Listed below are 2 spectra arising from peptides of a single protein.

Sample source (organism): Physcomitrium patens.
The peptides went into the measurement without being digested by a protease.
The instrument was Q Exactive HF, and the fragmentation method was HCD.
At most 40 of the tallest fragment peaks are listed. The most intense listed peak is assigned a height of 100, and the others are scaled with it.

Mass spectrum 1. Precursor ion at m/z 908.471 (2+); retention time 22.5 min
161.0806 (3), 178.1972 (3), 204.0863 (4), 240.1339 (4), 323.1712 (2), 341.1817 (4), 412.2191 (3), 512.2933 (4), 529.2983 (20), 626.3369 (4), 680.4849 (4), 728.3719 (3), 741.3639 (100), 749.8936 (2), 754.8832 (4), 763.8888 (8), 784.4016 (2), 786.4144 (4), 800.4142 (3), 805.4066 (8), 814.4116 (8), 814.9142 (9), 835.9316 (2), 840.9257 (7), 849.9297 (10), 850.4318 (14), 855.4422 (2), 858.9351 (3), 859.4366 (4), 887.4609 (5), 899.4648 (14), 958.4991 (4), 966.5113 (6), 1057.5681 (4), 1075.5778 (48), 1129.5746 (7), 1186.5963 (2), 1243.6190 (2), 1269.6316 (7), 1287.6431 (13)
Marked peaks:
| m/z | ion |
|---|---|
| 529.2983 | y6 |
| 850.4318 | y9 |
| 1075.5778 | y11 |
| 512.2933 | b5 |
| 626.3369 | b6 |
| 741.3639 | b7 |
| 966.5113 | b9 |
| 1129.5746 | b10 |
| 1186.5963 | b11 |
| 1287.6431 | b12 |
| 728.3719 | b14 2+ |
| 763.8888 | b15 2+ |
| 814.4116 | b16 2+ |
| 849.9297 | b17 2+ |
| 1057.5681 | y11-H2O |
| 1269.6316 | b12-H2O |
| 754.8832 | b15-H2O 2+ |
| 805.4066 | b16-H2O 2+ |
| 840.9257 | b17-H2O 2+ |
| 899.4648 | parent-H2O 2+ |
| 240.1339 | internal-PAA |
| 341.1817 | internal-DPK |
| 412.2191 | internal-PAATA |
| 814.9142 | b16 2+ M+1 |
Sequence: GQRAVNDPKYGTPAATAV
ID confidence: 99%
Other contenders: none close

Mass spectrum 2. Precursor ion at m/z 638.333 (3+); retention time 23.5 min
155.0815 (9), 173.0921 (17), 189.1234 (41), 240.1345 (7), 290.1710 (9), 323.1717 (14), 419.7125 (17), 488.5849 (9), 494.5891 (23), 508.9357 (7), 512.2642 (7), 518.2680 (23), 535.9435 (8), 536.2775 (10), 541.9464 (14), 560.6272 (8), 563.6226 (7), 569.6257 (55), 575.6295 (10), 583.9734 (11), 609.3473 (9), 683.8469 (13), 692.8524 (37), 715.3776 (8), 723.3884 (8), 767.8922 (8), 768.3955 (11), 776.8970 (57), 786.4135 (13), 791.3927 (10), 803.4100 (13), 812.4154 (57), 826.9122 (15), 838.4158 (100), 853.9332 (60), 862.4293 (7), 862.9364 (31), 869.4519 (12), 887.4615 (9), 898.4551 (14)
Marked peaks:
| m/z | ion |
|---|---|
| 189.1234 | y2 |
| 290.1710 | y3 |
| 155.0815 | b2 |
| 609.3473 | b6 |
| 723.3884 | b7 |
| 838.4158 | b8 |
| 419.7125 | b8 2+ |
| 692.8524 | b13 2+ |
| 776.8970 | b15 2+ |
| 812.4154 | b16 2+ |
| 862.9364 | b17 2+ |
| 898.4551 | b18 2+ |
| 683.8469 | b13-H2O 2+ |
| 767.8922 | b15-H2O 2+ |
| 803.4100 | b16-H2O 2+ |
| 853.9332 | b17-H2O 2+ |
| 173.0921 | internal-AT |
| 240.1345 | internal-PAA |
| 768.3955 | b15-H2O 2+ M+1 |
Sequence: PGQRAVNDPKYGTPAATAV
ID confidence: 99%
Other contenders: none close

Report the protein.
Uncharacterized protein (LOC112281375, A9SPV7).

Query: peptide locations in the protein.
PGQRAVNDPKYGTPAATAV (156-174), GQRAVNDPKYGTPAATAV (157-174).

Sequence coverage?
Of 174 residues, they cover 19 (11%).